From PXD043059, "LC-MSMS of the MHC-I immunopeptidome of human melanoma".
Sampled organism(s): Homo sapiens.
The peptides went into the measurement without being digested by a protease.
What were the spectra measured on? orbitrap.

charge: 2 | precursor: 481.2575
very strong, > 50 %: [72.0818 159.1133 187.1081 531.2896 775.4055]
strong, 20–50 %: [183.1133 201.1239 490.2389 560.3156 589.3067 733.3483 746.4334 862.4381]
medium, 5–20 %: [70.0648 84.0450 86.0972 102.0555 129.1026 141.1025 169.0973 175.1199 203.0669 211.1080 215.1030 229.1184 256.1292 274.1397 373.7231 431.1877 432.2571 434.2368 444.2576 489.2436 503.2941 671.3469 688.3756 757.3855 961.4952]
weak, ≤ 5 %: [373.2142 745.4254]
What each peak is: y1+ 175.12, y4+ 490.24, y5+ 589.31, y6+ 688.38, y7+ 775.41, y8+ 862.44, b2+ 187.11, b3+ 274.14, b4+ 373.21, y6-NH3+ 671.35, b2-H2O+ 169.10, b3-H2O+ 256.13, a2+ 159.11, imm. V 72.08
Match: VSSVVNNSR (confidence 99%)
Share of listed intensity explained: 54%
From protein: Abasic site processing protein HMCES (HMCES, Q96FZ2)
Residues: 252-260